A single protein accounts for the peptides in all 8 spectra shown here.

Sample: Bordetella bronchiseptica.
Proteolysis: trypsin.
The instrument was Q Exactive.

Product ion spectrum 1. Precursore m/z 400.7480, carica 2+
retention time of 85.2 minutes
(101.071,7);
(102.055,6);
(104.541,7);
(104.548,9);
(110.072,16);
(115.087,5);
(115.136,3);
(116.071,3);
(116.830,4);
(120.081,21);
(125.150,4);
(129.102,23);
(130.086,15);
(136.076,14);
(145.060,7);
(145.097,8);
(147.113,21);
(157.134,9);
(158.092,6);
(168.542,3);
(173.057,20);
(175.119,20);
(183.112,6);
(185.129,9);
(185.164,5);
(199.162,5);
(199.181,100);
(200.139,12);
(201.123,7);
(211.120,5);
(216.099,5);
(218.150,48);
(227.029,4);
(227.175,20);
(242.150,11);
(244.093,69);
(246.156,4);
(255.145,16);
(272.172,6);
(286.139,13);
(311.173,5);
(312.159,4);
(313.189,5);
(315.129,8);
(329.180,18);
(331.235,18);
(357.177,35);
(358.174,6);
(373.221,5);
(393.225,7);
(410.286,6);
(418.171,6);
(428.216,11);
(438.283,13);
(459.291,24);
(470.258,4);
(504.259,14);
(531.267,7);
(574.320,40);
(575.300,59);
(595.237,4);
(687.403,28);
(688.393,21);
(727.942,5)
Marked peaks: y1-H2O = 129.102 | y1-NH3 = 130.086 | y1 = 147.113 | a2 = 199.181 | y2-H2O = 200.139 | y2-NH3 = 201.123 | y2 = 218.150 | b2 = 227.175 | int. GAL = 242.150 | int. DGA = 244.093 | int. LDG = 286.139 | int. GALA = 313.189 | y3 = 331.235 | int. LDGA = 357.177 | y5 = 459.291 | b5 = 470.258 | y6 = 574.320 | y7 = 687.403
Peptide call: ILDGALAK (99%)

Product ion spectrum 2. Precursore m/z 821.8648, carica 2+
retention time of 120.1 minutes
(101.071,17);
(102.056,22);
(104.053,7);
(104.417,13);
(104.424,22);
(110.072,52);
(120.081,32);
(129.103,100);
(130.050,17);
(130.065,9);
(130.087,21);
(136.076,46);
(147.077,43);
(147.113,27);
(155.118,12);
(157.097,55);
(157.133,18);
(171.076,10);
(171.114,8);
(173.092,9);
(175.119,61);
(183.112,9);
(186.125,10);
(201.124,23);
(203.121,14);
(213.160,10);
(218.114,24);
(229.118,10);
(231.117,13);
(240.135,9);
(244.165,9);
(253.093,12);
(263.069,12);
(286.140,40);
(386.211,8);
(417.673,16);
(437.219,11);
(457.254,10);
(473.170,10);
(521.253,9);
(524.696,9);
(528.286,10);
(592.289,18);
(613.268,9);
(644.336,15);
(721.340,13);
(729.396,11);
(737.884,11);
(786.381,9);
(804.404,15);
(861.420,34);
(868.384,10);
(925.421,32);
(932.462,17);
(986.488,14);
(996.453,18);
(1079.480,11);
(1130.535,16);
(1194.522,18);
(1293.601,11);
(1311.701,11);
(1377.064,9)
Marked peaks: immonium Q = 101.071 | immonium E = 102.056 | immonium M = 104.053 | immonium F = 120.081 | a2 = 129.103 | b2 = 157.097 | y1 = 175.119 | b3 = 286.140 | y4-CH4SO = 457.254 | y4 = 521.253 | y5-CH4SO = 528.286 | y5 = 592.289 | y7-CH4SO = 804.404 | y8-CH4SO = 861.420 | y8 = 925.421 | y9-CH4SO = 932.462 | y9 = 996.453 | y11-CH4SO = 1194.522
Peptide call: GVEVDM[Oxidation]AGFEAAM[Oxidation]QR (99%)

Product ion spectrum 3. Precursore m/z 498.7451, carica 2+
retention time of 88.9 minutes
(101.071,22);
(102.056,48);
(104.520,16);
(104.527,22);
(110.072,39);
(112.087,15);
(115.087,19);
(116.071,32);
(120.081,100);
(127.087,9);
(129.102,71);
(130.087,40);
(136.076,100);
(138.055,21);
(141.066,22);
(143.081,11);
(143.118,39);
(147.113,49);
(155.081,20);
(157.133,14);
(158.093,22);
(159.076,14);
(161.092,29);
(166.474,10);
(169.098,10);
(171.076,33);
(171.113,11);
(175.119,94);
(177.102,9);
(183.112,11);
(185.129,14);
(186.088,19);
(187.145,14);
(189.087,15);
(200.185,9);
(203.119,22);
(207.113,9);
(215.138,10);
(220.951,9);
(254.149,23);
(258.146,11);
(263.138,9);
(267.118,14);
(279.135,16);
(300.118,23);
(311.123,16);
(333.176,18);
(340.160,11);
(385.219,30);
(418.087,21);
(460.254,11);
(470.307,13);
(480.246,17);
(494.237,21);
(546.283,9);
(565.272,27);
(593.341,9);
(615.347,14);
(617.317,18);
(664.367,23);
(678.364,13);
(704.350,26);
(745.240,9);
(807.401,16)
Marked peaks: immonium E = 102.056 | immonium F = 120.081 | y1-H2O = 129.102 | y1-NH3 = 130.087 | y1 = 147.113 | a3 = 158.093 | b3 = 186.088 | y2-H2O = 258.146 | y3 = 333.176 | b5-CH4SO = 340.160 | y4 = 480.246 | y6 = 664.367
Peptide call: GGAM[Oxidation]ALFGEK (99%)

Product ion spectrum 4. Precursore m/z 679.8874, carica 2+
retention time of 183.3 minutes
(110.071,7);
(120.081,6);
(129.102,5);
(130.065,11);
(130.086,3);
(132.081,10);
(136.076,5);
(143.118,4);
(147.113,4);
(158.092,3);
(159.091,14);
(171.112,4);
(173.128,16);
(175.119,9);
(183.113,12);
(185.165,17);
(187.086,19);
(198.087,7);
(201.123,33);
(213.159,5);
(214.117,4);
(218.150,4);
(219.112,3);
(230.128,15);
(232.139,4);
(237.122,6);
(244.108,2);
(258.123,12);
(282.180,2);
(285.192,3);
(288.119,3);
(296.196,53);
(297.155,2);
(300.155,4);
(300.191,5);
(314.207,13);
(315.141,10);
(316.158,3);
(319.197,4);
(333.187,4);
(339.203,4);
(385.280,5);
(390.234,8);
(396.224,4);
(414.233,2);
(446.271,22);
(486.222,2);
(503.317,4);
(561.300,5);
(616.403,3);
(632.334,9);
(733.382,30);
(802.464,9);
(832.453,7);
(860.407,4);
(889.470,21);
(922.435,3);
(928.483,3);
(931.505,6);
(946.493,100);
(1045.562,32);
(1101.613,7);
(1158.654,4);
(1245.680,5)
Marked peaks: y1-NH3 = 158.092 | a2 = 173.128 | y1 = 175.119 | b2-H2O = 183.113 | int. LV-CO = 185.165 | b2 = 201.123 | int. LV = 213.159 | int. VGG = 214.117 | y2 = 232.139 | int. SLV-H2O = 282.180 | int. TAD = 288.119 | b3-H2O = 296.196 | int. ADL = 300.155 | int. SLV = 300.191 | b3 = 314.207 | y3-NH3 = 316.158 | y3 = 333.187 | y4 = 446.271 | y5 = 561.300 | y6 = 632.334 | y7 = 733.382 | y8 = 832.453 | y9 = 889.470 | y10-H2O = 928.483 | y10 = 946.493 | y11 = 1045.562 | y12 = 1158.654 | y13 = 1245.680
Peptide call: ISLVGGVTADLTGR (99%)

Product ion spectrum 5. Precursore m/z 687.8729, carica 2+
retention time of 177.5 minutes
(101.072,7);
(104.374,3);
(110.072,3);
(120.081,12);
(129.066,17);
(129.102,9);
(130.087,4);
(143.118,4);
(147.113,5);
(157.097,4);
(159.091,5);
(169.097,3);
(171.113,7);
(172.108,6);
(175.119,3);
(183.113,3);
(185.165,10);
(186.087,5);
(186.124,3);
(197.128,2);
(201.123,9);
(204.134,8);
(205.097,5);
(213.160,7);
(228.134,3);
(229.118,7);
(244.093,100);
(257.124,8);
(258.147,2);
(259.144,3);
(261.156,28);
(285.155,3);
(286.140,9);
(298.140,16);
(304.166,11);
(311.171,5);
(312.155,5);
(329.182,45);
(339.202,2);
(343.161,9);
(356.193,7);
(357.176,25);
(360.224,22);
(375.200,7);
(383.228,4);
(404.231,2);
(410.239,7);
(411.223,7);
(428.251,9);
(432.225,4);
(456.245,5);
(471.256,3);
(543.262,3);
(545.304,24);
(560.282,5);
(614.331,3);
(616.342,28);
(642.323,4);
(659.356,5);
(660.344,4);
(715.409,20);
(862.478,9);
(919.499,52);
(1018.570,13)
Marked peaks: a2 = 101.072 | immonium F = 120.081 | b2 = 129.066 | y1-H2O = 129.102 | y1-NH3 = 130.087 | int. VA-CO = 143.118 | y1 = 147.113 | int. VG = 157.097 | int. VA = 171.113 | int. LV-CO = 185.165 | int. GQ = 186.087 | y2-H2O = 186.124 | int. DL-CO = 201.123 | y2 = 204.134 | int. GF = 205.097 | int. LV = 213.160 | int. QV = 228.134 | int. DL = 229.118 | b3 = 244.093 | int. AGQ = 257.124 | y3 = 261.156 | int. GQV = 285.155 | int. GDL = 286.140 | int. VGF = 304.166 | a4 = 329.182 | int. VAGQ = 356.193 | b4 = 357.176 | y4 = 360.224 | int. GFVA = 375.200 | a5 = 428.251 | b5 = 456.245 | y5-NH3 = 471.256 | y6 = 545.304 | y7 = 616.342 | b7-H2O = 642.323 | y8 = 715.409 | y9 = 862.478 | y10 = 919.499 | y11 = 1018.570
Peptide call: AGDLVGFVAGQVGGK (99%)

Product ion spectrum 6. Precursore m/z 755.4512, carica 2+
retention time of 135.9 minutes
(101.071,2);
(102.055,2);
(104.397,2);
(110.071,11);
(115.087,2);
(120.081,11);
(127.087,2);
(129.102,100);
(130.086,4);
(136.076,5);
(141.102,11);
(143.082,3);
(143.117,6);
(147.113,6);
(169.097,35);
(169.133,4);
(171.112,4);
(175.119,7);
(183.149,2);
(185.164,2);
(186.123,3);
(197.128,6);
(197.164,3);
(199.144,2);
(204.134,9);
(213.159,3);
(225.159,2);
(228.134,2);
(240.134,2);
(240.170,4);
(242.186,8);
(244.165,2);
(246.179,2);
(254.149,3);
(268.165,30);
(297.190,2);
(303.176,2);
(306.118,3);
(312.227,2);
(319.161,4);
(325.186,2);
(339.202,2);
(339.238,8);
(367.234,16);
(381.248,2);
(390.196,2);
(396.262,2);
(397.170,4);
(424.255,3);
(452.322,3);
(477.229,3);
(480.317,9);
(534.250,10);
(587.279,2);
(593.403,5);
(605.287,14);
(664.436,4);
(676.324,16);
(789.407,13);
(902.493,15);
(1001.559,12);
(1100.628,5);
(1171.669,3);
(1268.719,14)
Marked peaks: y1-H2O = 129.102 | y1-NH3 = 130.086 | y1 = 147.113 | y2-H2O = 186.123 | y2 = 204.134 | b2-NH3 = 225.159 | b2 = 242.186 | int. PAV = 268.165 | int. KPA = 297.190 | int. VVL = 312.227 | y3 = 319.161 | b3 = 339.238 | int. PAVV = 367.234 | y4 = 390.196 | int. KPAV = 396.262 | y5 = 477.229 | b10-NH3²⁺ = 480.317 | y6 = 534.250 | y7-H2O = 587.279 | int. PAVVLL = 593.403 | y7 = 605.287 | y8 = 676.324 | y9 = 789.407 | y10 = 902.493 | y11 = 1001.559 | y12 = 1100.628 | y13 = 1171.669 | y14 = 1268.719
Peptide call: LKPAVVLLAAGSADGK (99%)

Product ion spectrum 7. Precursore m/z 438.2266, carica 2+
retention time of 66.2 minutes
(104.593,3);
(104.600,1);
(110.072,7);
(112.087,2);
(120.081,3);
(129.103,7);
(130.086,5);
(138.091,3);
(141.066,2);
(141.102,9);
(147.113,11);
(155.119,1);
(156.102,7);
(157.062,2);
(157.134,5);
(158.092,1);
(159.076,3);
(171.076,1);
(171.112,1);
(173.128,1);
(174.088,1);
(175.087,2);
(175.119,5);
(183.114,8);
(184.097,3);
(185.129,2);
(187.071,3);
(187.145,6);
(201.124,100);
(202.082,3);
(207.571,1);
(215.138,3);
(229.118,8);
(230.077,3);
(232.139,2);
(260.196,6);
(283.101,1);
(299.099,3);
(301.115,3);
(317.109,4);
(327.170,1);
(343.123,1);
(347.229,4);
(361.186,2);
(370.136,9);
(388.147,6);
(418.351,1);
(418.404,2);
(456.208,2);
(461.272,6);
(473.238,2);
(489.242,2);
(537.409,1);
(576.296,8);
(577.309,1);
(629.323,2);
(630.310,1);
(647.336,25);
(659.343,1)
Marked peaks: y1-H2O = 129.103 | y1-NH3 = 130.086 | y1 = 147.113 | int. LA-CO = 157.134 | int. AD-CO = 159.076 | int. NS-CO = 174.088 | int. LA = 185.129 | int. AD = 187.071 | a2 = 201.124 | int. NS = 202.082 | b2 = 229.118 | int. DN = 230.077 | y2 = 260.196 | int. DNS-H2O = 299.099 | int. ADN = 301.115 | int. DNS = 317.109 | y3 = 347.229 | int. ADNS = 388.147 | y4 = 461.272 | y5 = 576.296 | y6-H2O = 629.323 | y6-NH3 = 630.310 | y6 = 647.336
Peptide call: DLADNSLK (99%)

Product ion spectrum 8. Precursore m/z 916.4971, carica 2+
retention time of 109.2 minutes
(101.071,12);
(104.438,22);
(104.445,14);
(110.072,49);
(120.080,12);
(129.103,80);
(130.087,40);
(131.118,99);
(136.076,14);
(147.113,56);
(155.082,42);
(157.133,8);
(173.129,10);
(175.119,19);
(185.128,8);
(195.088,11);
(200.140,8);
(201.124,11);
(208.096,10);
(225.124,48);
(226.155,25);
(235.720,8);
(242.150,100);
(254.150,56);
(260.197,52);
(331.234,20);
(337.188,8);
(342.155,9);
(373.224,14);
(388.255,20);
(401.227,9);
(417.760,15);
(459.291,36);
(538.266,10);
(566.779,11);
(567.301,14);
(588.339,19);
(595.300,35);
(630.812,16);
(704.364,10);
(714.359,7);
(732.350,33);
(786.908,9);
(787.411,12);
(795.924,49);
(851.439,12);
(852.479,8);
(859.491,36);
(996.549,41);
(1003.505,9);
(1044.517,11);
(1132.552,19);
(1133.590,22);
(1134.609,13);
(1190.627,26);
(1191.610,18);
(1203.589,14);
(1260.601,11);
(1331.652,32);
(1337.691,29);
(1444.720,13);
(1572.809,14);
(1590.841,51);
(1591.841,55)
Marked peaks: immonium Q = 101.071 | immonium H = 110.072 | immonium F = 120.080 | y1-H2O = 129.103 | y1-NH3 = 130.087 | y1 = 147.113 | int. PG = 155.082 | int. AL-CO = 157.133 | int. AL = 185.128 | int. GH = 195.088 | b2-NH3 = 225.124 | b2 = 242.150 | int. PGV = 254.150 | y2 = 260.197 | y3 = 331.234 | int. FGH = 342.155 | y4 = 388.255 | y5 = 459.291 | y11²⁺ = 567.301 | y6 = 588.339 | int. PGVFGH = 595.300 | b14-NH3²⁺ = 714.359 | b16²⁺ = 786.908 | y16-NH3²⁺ = 787.411 | y16²⁺ = 795.924 | y17-NH3²⁺ = 851.439 | y9 = 859.491 | y10 = 996.549 | y11 = 1133.590 | y12 = 1190.627 | y13 = 1337.691 | b14 = 1444.720 | b16 = 1572.809 | y16 = 1590.841 | y16 iso1 = 1591.841
Peptide call: IQPGVFGHHGTLEAGALK (99%)

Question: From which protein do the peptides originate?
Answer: Alanine--tRNA ligase (alaS, Q7WHL6).

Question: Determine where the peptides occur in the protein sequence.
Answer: DLADNSLK (271-278), ILDGALAK (373-380), GVEVDMAGFEAAMQR (414-428), IQPGVFGHHGTLEAGALK (524-541), GGAMALFGEK (637-646), LKPAVVLLAAGSADGK (795-810), ISLVGGVTADLTGR (811-824), AGDLVGFVAGQVGGK (827-841).

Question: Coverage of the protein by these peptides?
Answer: 104 of 874 amino acid residues (12%).